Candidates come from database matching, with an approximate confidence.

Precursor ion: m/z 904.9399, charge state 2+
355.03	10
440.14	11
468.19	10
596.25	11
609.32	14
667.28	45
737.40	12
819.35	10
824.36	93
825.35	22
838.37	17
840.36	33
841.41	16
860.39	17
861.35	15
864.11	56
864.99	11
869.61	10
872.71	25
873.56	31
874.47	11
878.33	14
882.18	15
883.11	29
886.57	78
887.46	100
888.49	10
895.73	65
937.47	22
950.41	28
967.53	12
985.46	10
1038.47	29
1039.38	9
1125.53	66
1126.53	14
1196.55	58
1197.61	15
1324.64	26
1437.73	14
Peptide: QGADLQASTISQM(ox)EVSK (99%)
Elemental formula: C73H125N21O30S
Precursor mass error: +1.7 ppm
Share of listed intensity explained: 51%
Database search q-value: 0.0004
Protein match: Aminotransferase (CD630_36640, Q181R8)
Taxon: Clostridioides difficile
Order not fixed by the main ion series: Q1-D4, M13-K17
Labelled peaks: 609.32 y5; 737.40 y6; 824.36 y7; 937.47 y8; 1038.47 y9; 1125.53 y10; 1196.55 y11; 1324.64 y12; 1437.73 y13; 985.46 b10; 355.03 b4-NH3; 468.19 b5-NH3; 596.25 b6-NH3; 667.28 b7-NH3; 967.53 b10-H2O; 895.73 p-H2O^2; 825.35 y7 M+1; 1039.38 y9 M+1; 1126.53 y10 M+1; 1197.61 y11 M+1

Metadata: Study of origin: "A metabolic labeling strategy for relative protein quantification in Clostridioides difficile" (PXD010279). Source species: Clostridioides difficile 630. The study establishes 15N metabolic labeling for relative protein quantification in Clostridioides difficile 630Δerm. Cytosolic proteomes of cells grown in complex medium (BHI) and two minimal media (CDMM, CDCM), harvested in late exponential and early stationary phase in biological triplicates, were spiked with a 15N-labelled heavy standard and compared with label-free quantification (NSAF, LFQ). The sample: strain: 630Δerm; material: cells; extract: cytosolic protein fraction; medium: brain heart infusion (BHI) complex medium; time: early stationary phase; internal standard: 15N-labelled cells grown on 15N-CDCM. Cleavage enzyme: trypsin. The instrument in this experiment was LTQ Orbitrap Velos; ions were fragmented by CID. Fragments were measured at unit resolution, so match them within 0.5 m/z.